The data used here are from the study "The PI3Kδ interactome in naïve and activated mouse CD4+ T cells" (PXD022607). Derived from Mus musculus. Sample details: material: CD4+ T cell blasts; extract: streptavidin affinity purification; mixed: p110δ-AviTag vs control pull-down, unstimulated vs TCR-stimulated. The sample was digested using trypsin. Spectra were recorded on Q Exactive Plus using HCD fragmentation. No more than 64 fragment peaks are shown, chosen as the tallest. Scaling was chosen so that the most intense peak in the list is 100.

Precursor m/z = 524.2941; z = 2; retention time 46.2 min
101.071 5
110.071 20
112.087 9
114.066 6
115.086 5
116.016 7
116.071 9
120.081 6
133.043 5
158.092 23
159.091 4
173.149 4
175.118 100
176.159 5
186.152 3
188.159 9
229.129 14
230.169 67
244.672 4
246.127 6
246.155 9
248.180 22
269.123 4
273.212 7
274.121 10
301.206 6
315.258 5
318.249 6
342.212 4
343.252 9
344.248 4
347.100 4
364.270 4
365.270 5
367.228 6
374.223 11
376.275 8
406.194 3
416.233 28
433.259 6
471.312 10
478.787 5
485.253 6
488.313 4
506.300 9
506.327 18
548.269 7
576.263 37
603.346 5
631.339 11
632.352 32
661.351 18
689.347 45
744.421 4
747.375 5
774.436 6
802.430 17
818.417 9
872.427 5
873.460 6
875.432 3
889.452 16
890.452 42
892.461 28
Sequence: (+229.16)-ADC(+57.02)LIAR
Conf.: 98%
Formula: C41[13C]4H79N12[15N]O13S
Theoretical neutral mass: 1046.5746 Da
Matched intensity: 56%
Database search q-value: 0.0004
Measured neutral mass: 1046.574 Da
Order not fixed by the main ion series: none
Peak labels: 112.087 (imm R-NH3); 133.043 (imm C(cam)); 158.092 (y1-NH3+); 175.118 (y1+); 229.129 (y2-NH3+); 230.169 (tag ion); 246.127 (int C(+57.02)L-CO); 246.155 (y2+); 273.212 (a1+); 274.121 (int C(+57.02)L); 301.206 (b1+); 342.212 (y3-NH3+); 416.233 (b2+); 548.269 (a3+); 576.263 (b3+); 632.352 (y5+); 661.351 (a4+); 689.347 (b4+); 747.375 (y6+); 774.436 (a5+); 802.430 (b5+); 873.460 (b6+)